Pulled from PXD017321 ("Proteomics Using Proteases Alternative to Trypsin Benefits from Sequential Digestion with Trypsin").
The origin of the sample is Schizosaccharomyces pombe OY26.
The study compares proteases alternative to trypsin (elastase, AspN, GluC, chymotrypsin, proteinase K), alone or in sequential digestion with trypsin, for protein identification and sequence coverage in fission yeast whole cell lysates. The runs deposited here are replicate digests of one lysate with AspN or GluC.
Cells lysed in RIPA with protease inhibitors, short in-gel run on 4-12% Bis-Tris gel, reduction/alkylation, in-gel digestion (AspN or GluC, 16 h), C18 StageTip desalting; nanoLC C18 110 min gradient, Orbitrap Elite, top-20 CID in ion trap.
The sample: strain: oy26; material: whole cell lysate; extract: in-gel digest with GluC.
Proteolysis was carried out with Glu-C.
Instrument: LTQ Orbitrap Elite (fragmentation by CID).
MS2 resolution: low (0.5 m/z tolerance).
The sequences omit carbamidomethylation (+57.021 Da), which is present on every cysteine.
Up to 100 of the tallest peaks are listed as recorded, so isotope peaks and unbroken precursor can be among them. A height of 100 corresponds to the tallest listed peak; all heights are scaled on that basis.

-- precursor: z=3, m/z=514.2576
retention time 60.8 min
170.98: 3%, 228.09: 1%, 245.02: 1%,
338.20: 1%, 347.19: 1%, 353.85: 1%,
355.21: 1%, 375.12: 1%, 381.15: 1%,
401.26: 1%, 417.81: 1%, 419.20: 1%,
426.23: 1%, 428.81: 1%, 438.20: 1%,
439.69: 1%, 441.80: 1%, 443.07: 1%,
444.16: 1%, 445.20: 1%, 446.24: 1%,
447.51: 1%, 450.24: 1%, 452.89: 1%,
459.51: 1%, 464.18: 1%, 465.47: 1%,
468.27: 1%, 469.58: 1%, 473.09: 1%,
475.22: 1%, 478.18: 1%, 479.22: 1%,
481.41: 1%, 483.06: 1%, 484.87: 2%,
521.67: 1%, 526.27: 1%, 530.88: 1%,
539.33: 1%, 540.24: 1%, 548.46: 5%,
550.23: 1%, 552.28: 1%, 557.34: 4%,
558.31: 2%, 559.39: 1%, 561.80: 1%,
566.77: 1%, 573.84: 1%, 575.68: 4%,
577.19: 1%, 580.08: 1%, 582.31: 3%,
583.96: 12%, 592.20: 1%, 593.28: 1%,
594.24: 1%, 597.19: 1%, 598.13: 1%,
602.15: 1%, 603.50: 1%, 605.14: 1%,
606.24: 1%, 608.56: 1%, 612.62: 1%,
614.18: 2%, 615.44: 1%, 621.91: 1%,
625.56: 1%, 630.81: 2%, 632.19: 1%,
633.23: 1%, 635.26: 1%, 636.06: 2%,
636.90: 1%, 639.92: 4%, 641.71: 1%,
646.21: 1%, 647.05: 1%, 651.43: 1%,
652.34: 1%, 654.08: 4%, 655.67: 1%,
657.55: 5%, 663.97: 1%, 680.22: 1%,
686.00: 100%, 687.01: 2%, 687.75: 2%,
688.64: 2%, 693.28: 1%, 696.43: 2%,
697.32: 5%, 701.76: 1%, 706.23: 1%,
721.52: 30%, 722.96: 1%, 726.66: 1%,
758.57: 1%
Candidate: VAGFAPYERRVM(+15.99)E
Probability: 0.99
Modified residues: oxidation on M12 | Formula: C68H105N19O20S | Cleavages seen: 6 of 12 | Neutral mass: 1539.751 Da | Order not fixed by the main ion series: P6-M12
Peaks accounted for: 686.00 [y11²⁺], 721.52 [y12²⁺], 583.96 [y9²⁺], 657.55 [y10²⁺], 548.46 [y8²⁺], 697.32 [b12²⁺], 170.98 [b2]